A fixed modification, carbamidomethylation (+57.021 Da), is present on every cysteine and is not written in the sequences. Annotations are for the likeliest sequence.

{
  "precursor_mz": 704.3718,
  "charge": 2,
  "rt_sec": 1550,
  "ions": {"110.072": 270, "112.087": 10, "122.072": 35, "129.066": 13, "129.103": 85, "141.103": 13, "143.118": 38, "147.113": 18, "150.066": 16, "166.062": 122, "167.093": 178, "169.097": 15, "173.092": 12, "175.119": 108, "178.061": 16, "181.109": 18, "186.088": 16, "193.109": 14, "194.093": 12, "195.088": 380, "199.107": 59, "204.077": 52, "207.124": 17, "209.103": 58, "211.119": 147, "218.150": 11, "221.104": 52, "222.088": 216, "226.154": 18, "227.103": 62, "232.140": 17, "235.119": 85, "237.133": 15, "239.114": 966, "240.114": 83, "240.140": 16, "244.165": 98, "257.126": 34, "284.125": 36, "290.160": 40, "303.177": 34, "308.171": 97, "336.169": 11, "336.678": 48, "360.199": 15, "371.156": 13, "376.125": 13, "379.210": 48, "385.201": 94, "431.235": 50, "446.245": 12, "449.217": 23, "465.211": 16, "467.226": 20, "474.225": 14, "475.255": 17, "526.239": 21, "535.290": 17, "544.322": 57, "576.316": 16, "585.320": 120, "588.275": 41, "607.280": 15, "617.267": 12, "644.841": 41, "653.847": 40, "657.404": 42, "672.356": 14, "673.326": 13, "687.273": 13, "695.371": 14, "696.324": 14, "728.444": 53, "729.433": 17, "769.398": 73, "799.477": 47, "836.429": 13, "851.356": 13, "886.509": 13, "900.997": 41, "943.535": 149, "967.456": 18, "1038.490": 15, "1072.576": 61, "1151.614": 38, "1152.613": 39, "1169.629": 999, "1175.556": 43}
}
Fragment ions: 1169.63: y13 | 239.11: b2 | 110.07: Imm-H | 943.54: y11 | 211.12: a2 | 585.32: y13²⁺ | 175.12: y1 | 308.17: a3 | 235.12: int. HP | 227.10: int. PE | 1072.58: y12 | 199.11: int. PE-CO | 544.32: y6 | 728.44: y8 | 221.10: b2-H2O | 431.24: y5 | 799.48: y9 | 657.40: y7 | 644.84: y14-H2O²⁺ | 653.85: y14²⁺ | 1152.61: y13-NH3 | 1151.61: y13-H2O | 284.13: int. PEG | 257.13: int. AAGG | 232.14: y2 | 207.12: int. HP-CO | 576.32: y13-H2O²⁺ | 186.09: int. AGG | 465.21: b4 | 360.20: y4 | 695.37: precursor-H2O²⁺ | 129.07: int. AG | 371.16: int. PEGS | 886.51: y10 | 336.17: b3 | 112.09: Imm-R-NH3
Leading candidate: THPEGSAALLAAGGR
Assignment confidence: 0.99
Mods: none
Calculated mass: 1406.7266 Da
Explained intensity: 63%
Cleavages seen: 13 of 14
Protein's organism: Frankia alni
Measured neutral mass: 1406.729 Da
Residues whose order the peaks leave open: A12-G13

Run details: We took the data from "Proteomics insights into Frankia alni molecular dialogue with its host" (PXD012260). Taxonomy: Frankia alni ACN14a. Sample conditions: strain: ACN14a. The peptides result from digestion with trypsin. Run on Q Exactive.